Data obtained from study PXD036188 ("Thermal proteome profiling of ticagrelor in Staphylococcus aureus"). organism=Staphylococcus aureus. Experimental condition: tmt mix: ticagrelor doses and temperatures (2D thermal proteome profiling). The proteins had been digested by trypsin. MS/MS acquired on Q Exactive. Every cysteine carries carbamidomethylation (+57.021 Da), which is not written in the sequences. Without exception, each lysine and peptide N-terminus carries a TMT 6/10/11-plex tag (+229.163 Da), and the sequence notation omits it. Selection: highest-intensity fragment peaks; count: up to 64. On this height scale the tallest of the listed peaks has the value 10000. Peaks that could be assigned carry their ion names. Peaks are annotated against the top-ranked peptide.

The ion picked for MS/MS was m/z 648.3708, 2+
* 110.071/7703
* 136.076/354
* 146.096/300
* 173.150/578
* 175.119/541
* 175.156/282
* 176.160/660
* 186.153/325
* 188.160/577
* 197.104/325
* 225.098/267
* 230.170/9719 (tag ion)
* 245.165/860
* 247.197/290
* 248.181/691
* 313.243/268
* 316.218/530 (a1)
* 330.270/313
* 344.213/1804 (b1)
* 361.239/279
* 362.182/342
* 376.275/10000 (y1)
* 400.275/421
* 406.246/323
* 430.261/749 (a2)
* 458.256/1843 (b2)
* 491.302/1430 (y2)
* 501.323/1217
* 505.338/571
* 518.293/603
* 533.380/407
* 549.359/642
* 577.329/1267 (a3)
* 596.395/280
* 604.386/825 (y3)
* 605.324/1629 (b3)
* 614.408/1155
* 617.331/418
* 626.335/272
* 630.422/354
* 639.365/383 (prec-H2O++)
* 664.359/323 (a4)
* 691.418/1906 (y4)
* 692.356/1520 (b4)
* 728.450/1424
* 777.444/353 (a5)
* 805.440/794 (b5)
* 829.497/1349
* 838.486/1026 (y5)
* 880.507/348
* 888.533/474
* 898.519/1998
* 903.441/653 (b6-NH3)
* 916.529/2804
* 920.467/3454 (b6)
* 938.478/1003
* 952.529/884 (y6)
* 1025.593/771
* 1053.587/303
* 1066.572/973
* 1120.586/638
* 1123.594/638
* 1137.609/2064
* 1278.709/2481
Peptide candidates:
1. NNFSLDK - 0.99
Mods: only the fixed ones; Elemental formula: C52[13C]8H96N12[15N]2O17; Monoisotopic mass: 1294.7287 Da; Precursor error: -1.3 ppm; Matched intensity: 51%; Cleavages seen: 6 of 6; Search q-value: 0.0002; Protein match: Peptidyl-tRNA hydrolase (pth, Q6YP15); Location: 33-39; Protein's organism: Staphylococcus aureus